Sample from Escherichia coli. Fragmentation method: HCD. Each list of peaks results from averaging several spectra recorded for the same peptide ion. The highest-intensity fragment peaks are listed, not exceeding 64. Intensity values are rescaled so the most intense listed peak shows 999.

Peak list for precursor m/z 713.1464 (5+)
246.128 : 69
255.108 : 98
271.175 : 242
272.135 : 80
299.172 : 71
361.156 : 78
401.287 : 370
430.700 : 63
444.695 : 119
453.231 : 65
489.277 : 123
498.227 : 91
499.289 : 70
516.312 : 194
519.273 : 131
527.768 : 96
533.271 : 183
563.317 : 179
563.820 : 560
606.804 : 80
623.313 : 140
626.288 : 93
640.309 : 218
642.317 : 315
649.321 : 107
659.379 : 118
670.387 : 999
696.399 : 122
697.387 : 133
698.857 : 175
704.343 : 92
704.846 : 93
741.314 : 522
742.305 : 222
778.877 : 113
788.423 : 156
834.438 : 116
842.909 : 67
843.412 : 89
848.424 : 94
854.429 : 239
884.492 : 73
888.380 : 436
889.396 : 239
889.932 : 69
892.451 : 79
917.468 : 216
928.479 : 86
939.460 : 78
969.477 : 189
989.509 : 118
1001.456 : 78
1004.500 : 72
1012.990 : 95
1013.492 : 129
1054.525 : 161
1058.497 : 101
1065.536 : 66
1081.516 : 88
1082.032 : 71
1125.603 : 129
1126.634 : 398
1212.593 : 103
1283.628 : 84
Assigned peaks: y4 489.277, y6 659.379, y7 788.423, y8 917.468, y9 1054.525, y9^2 527.768, y11 1212.593, y11^2 606.804, y12 1283.628, y12^2 642.317, y13^2 698.857, y14^2 778.877, y16^2 842.909, y17^2 892.451, y19^2 969.477, y20^2 1012.990, y21^2 1081.516, b2 272.135, b4 498.227, b6 742.305, b16^2 889.932, b17^2 939.460, y2-NH3 271.175, y20-NH3^2 1004.500, b2-NH3 255.108, y16^2+i 843.412, y20^2+i 1013.492, y21^2+i 1082.032
Assignment: DRPEQ[Deamidated]DFLGIEVHSPGVGAC[Carbamidomethyl]LASAHEEGLSNLR (medium); else DR[Deamidated]PEQDFLGIEVHSPGVGAC[Carbamidomethyl]LASAHEEGLSNLR (very low)
Positional isomers that this scan does not fully resolve.
Taxon: Escherichia coli